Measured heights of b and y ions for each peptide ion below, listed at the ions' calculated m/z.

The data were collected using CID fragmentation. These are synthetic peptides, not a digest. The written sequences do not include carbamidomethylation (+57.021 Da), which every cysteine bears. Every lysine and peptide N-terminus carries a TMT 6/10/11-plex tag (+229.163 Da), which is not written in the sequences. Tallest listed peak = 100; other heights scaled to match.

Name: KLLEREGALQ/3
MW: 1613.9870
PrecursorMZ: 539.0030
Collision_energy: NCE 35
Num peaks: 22
260.160 6 y2+
294.218 18 b1++
337.185 13 y6++
350.760 18 b2++
401.706 3 y7++
407.302 18 b3++
458.248 19 y8++
471.823 34 b4++
514.790 6 y9++
517.262 38 y5+
549.874 3 b5++
587.428 3 b1+
614.395 7 b6++
642.906 12 b7++
673.363 12 y6+
678.424 100 b8++
700.512 1 b2+
734.966 75 b9++
802.405 9 y7+
915.489 9 y8+
942.639 1 b4+
1028.573 7 y9+

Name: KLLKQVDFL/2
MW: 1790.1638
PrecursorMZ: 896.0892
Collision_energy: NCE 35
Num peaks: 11
585.931 4 b4++
587.428 3 b1+
649.960 11 b5++
699.494 8 b6++
700.512 2 b2+
757.008 100 b7++
813.596 2 b3+
830.542 7 b8++
978.582 2 y6+
1091.666 1 y7+
1204.750 2 y8+

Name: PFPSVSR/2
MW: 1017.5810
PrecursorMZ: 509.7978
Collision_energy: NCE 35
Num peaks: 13
175.119 47 y1+
262.151 4 y2+
273.156 7 y5++
327.223 2 b1+
361.219 4 y3+
448.251 7 y4+
474.291 85 b2+
545.304 67 y5+
571.344 2 b3+
658.376 39 b4+
692.373 24 y6+
757.445 91 b5+
844.477 100 b6+

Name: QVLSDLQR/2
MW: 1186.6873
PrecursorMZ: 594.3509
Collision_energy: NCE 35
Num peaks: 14
175.119 4 y1+
303.178 2 y2+
358.229 17 b1+
416.262 77 y3+
457.297 13 b2+
531.289 2 y4+
570.381 13 b3+
618.321 5 y5+
657.413 5 b4+
731.405 12 y6+
772.440 100 b5+
830.473 19 y7+
885.524 11 b6+
1013.583 11 b7+

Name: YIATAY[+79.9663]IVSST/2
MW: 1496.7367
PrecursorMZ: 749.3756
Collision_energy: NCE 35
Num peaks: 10
294.130 9 y3+
393.198 9 y4+
506.282 17 y5+
577.355 11 b3+
678.402 26 b4+
921.396 6 y8+
992.434 46 y9+
1105.518 57 y10+
1204.622 100 b8+
1291.654 29 b9+

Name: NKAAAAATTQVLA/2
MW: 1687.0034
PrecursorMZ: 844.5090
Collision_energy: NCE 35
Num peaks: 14
493.313 4 b6++
528.832 6 b7++
579.356 6 b8++
629.880 7 b9++
693.909 45 b10++
701.471 1 b2+
743.443 100 b11++
772.508 2 b3+
799.985 59 b12++
914.582 3 b5+
985.620 4 b6+
1056.657 5 b7+
1157.704 3 b8+
1258.752 2 b9+